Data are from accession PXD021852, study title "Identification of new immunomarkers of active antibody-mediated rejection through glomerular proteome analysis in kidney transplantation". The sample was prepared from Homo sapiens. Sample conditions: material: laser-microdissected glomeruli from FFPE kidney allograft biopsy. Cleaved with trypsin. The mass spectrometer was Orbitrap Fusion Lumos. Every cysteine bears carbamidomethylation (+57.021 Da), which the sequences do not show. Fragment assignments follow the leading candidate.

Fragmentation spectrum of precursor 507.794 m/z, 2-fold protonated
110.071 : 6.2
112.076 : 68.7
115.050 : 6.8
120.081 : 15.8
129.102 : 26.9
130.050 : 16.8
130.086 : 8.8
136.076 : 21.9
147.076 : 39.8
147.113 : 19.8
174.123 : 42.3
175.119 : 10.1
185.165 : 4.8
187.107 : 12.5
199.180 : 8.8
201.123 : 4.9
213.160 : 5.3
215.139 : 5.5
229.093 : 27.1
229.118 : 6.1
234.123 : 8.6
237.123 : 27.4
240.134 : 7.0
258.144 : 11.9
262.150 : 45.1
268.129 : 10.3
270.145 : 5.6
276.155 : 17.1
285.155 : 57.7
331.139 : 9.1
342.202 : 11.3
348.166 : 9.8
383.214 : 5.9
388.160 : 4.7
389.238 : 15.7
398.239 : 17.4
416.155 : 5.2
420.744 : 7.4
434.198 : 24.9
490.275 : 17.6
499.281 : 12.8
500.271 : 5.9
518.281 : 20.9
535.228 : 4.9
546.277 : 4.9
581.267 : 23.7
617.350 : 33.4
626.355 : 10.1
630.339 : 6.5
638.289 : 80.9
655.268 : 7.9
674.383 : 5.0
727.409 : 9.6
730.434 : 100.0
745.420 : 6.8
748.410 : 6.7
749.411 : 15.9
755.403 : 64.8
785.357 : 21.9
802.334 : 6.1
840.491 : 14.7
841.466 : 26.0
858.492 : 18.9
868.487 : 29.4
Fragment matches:
147.11,y1 +K
276.16,y2 +E
389.24,y3 +I
518.28,y4 +E
617.35,y5 +V
730.43,y6 +L
858.49,y7 +Q
285.16,b2 +K[Formyl]Q
398.24,b3 +L
626.36,b5 +VE
130.09,y1-NH3
258.14,y2-H2O
500.27,y4-H2O
841.47,y7-NH3
420.74,y7-H2O²⁺
268.13,b2-NH3
129.10,a1
499.28,precursor-NH3²⁺
342.20,int LVE
Shortlist:
- K[Formyl]QLVEIEK [90%]
Mods: formylation on K1 | Formula: C45H79N11O15 | Theoretical neutral mass: 1013.5757 Da | Intensity explained: 36% | Cleavages seen: 7 of 7 | Residues the ladder does not order: none